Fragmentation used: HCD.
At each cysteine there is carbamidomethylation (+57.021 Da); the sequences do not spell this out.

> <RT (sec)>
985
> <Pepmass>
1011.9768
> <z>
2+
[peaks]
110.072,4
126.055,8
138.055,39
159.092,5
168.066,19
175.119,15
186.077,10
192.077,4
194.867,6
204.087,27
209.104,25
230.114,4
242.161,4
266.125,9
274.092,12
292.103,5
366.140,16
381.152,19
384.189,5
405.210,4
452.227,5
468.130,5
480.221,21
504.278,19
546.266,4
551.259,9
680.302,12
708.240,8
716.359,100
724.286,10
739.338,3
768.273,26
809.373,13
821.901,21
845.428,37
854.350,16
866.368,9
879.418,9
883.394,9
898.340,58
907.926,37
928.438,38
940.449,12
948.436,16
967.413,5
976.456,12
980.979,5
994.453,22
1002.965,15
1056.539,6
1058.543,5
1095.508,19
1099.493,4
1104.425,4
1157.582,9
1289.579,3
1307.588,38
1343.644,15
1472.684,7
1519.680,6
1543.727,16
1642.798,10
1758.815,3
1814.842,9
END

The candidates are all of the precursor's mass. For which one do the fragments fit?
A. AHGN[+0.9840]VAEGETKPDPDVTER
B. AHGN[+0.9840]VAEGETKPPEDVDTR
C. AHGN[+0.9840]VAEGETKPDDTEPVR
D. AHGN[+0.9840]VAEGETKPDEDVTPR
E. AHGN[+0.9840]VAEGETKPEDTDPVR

Answer: A
A count of matched b and y ions gives 27 for A, 22 for B, 24 for C, 24 for D and 22 for E.

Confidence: almost certain
Interpreted peaks: 175.119 = y1; 405.210 = y3; 504.278 = y4; 716.359 = y6; 928.438 = y8; 1056.539 = y9; 1157.582 = y10; 1343.644 = y12; 1472.684 = y13; 1543.727 = y14; 1642.798 = y15; 821.901 = y15++; 879.418 = y16++; 1814.842 = y17; 907.926 = y17++; 976.456 = y18++; 209.104 = b2; 266.125 = b3; 381.152 = b4; 480.221 = b5; 551.259 = b6; 680.302 = b7; 866.368 = b9; 967.413 = b10; 1095.508 = b11; 1307.588 = b13; 1519.680 = b15; 1289.579 = b13-H2O; 452.227 = a5; 1002.965 = p-H2O++; 110.072 = imm H